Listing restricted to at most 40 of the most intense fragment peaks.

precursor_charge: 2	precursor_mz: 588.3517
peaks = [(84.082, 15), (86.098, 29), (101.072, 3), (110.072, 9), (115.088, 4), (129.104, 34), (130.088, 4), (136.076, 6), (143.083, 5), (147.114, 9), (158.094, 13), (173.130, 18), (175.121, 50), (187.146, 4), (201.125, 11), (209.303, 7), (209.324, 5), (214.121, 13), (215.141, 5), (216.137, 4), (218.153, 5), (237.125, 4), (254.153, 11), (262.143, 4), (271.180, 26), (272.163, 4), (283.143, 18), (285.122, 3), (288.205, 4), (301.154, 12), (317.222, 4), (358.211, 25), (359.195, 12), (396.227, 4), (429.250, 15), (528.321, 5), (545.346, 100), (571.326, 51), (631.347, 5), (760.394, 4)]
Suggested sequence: none found
Observed mass: 1174.689 Da

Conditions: Organism(s): Borreliella burgdorferi. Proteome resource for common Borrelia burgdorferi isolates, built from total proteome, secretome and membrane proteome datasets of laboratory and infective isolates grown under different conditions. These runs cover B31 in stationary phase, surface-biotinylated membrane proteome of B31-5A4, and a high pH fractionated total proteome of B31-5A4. Sample conditions: strain: B31; time: stationary phase; method: Q Exactive.